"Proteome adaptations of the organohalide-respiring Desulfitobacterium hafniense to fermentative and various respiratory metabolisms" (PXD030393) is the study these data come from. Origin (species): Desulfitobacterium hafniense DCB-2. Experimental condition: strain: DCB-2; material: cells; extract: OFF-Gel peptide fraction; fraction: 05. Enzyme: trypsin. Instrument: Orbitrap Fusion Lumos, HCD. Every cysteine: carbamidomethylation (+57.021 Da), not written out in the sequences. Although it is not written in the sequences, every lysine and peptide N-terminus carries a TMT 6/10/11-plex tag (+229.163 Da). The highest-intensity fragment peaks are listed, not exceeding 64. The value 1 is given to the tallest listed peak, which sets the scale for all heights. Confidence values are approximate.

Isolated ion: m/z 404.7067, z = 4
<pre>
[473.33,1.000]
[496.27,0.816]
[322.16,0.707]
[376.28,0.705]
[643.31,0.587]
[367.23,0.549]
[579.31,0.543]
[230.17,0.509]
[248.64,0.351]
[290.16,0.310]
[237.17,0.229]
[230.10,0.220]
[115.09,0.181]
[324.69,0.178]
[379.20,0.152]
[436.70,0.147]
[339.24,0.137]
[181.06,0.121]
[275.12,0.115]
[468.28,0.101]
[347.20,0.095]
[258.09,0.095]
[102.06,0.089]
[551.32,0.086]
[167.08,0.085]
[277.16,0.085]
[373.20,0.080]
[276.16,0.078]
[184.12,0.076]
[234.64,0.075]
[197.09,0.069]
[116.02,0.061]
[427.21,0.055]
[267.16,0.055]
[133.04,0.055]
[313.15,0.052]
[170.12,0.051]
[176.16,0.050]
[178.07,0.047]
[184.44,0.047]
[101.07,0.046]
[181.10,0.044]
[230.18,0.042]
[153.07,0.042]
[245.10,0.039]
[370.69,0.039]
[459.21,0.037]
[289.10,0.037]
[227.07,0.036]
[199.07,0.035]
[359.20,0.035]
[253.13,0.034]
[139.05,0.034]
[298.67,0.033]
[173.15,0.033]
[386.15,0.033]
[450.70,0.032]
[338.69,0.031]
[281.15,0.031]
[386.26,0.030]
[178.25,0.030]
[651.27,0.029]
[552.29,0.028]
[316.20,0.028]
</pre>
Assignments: y1 at 376.28 | y2 at 473.33 | y2++ at 237.17 | b1 at 367.23 | b1++ at 184.12 | b2 at 496.27 | b2++ at 248.64 | b3 at 643.31 | b3++ at 322.16 | b4++ at 370.69 | b5++ at 450.70 | b3-CH4SO at 579.31 | b3-H2O++ at 313.15 | a1 at 339.24 | a2 at 468.28 | int. PC-CO at 230.10 | int. M(+15.99)P at 245.10 | int. PC at 258.09 | int. CQ at 289.10 | int. PCQ at 386.15 | immonium Q at 101.07 | immonium E at 102.06 | immonium C(cam) at 133.04 | cleaved tag at 230.17
Sequence: HEM(+15.99)PCQDPK, secure, 99%
Modifications: oxidation on M3
Molecular formula: C62[13C]8H112N16[15N]2O21S2
Theoretical neutral mass: 1614.7900 Da
Error: +4.8 ppm
Measured neutral mass: 1614.798 Da
Residues the ladder does not order: Q6-D7